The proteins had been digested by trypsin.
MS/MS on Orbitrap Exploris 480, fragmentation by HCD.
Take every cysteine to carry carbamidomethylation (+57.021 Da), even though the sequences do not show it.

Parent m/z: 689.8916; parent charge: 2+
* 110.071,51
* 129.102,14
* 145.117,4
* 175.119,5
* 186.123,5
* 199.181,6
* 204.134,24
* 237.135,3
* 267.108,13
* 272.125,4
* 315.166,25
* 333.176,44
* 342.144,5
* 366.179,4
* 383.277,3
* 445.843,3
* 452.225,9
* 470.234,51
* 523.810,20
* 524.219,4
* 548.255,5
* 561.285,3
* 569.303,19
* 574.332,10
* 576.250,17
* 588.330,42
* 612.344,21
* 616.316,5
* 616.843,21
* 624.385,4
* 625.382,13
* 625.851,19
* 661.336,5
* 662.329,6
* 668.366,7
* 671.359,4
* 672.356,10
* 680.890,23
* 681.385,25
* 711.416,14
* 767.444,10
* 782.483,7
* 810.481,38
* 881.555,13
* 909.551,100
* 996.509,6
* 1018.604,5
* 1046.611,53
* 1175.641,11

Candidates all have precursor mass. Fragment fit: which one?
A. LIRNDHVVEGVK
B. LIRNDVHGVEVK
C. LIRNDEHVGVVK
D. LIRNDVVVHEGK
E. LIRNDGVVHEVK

D (LIRNDVVVHEGK).

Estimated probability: 99%
Peaks accounted for: 110.071: immonium H | 129.102: y1-H2O | 186.123: y2-H2O | 199.181: a2 | 204.134: y2 | 237.135: internal VH | 267.108: internal HE | 315.166: y3-H2O | 333.176: y3 | 366.179: internal VHE | 383.277: b3 | 452.225: y4-H2O | 470.234: y4 | 523.810: b9^2+ | 569.303: y5 | 588.330: b10^2+ | 612.344: b5 | 616.843: b11^2+ | 668.366: y6 | 680.890: prec-H2O^2+ | 681.385: prec-NH3^2+ | 711.416: b6 | 767.444: y7 | 782.483: a7 | 810.481: b7 | 881.555: a8 | 909.551: b8 | 996.509: y9 | 1046.611: b9 | 1175.641: b10